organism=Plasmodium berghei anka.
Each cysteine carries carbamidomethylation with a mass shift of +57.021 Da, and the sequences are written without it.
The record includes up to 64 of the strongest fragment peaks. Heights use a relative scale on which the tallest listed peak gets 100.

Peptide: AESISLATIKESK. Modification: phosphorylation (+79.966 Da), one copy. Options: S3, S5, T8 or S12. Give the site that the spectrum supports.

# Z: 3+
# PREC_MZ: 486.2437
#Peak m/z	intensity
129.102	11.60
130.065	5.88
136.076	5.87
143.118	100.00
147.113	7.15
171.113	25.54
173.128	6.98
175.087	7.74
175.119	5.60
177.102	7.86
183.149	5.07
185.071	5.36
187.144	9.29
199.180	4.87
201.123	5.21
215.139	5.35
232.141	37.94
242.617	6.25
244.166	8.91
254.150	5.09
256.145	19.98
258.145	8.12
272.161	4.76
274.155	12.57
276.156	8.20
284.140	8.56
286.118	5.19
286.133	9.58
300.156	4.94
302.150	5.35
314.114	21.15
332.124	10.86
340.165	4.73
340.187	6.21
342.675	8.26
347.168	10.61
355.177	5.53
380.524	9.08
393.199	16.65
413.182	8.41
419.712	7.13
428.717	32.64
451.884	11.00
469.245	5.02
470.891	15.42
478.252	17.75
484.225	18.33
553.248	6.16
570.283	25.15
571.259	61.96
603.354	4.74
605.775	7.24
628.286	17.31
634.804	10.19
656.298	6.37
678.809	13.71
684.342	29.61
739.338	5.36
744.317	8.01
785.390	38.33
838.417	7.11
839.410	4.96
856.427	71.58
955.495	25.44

The position is S12, as in AESISLATIKES[Phospho]K. ion(s): y4 2+ at 286.133, y2 at 314.114 and y4 at 571.259 | fits: S12 | does not fit: T8. The signal assigned to y4 at 571.259, y6 at 785.390 and y7 at 856.427 is compatible with S12 and not with S5. Placement on S12 fits y4 at 571.259, y6 at 785.390 and y7 at 856.427; placement on S3 does not.

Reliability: 98%
Peak identities: 129.102 is y1-H2O, 147.113 is y1, 254.150 is SLA-H2O internal, 272.161 is SLA internal, 286.133 is y4 2+, 314.114 is y2, 342.675 is y5 2+, 393.199 is y6 2+, 419.712 is y7-H2O 2+, 428.717 is y7 2+, 553.248 is y4-H2O, 571.259 is y4, 684.342 is y5, 785.390 is y6, 838.417 is y7-H2O, 839.410 is y7-NH3, 856.427 is y7